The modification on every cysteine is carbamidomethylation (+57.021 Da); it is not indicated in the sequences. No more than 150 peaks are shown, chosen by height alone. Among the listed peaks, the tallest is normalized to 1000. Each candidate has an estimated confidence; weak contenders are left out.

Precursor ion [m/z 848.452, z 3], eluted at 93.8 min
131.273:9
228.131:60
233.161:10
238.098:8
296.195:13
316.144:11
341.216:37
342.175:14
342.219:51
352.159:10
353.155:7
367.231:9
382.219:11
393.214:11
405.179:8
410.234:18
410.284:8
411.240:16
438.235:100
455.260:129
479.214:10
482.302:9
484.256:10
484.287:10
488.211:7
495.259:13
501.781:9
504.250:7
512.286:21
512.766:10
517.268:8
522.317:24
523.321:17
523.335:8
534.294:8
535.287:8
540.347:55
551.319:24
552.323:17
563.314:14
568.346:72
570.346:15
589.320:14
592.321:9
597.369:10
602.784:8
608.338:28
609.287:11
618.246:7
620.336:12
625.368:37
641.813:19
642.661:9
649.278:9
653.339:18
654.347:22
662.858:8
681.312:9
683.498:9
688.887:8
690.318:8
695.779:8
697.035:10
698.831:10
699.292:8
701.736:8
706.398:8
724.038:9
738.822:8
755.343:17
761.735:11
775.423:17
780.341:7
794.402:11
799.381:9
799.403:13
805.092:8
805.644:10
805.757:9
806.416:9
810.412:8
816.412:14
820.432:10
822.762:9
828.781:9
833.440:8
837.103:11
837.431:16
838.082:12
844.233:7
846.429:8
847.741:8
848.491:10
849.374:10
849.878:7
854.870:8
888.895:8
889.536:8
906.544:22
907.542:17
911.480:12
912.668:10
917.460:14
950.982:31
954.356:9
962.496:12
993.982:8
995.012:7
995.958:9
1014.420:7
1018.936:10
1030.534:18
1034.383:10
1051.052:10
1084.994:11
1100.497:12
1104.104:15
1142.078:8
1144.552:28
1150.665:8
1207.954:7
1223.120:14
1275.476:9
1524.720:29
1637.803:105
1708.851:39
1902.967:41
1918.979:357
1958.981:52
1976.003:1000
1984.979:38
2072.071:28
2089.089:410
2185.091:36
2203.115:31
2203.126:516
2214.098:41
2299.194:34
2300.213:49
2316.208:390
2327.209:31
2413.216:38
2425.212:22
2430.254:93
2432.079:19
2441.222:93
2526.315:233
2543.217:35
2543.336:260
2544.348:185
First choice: INLNLGPLAIQNHDLTYMFLSR
Estimated confidence: 99%
Mods: none
Molecular formula: C115H183N31O32S
Matched intensity: 73%
Cleavages seen: 16 of 21
Source protein: Complement C3 (LOC115177199, A0A674DTC4)
Measured neutral mass: 2542.334 Da
Order not fixed by the main ion series: H13-D14, M18-R22
What each peak is: b(2) = 228.131; b(3) = 341.216; internal NLN = 342.175; b(4)-17 = 438.235; b(4) = 455.260; internal PLAIQ = 523.321; a(5) = 540.347; b(5)-17 = 551.319; b(5)-17+i = 552.323; b(5) = 568.346; a(6) = 597.369; b(6)-17 = 608.338; b(6) = 625.368; y(10)^2 = 641.813; y(5) = 653.339; y(11)-17^2 = 690.318; y(11)^2 = 698.831; y(6)-17 = 799.381; y(13)-18^2 = 810.412; y(6) = 816.412; b(9) = 906.544; b(9)+i = 907.542; y(15)^2 = 911.480; y(7) = 917.460; y(16)-18^2 = 950.982; y(8) = 1030.534; y(12) = 1524.720; y(13) = 1637.803; y(14) = 1708.851; y(16) = 1918.979; y(17)-17 = 1958.981; y(17) = 1976.003; y(18)-17 = 2072.071; y(18) = 2089.089; y(19)-18 = 2185.091; y(19) = 2203.126; y(20)-17 = 2299.194; y(20)-17+i = 2300.213; y(20) = 2316.208; y(21)-17 = 2413.216; y(21) = 2430.254; p = 2543.336; p+i = 2544.348

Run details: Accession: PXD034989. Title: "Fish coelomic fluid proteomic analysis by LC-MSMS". enzyme=trypsin. Acquisition instrument: timsTOF Pro.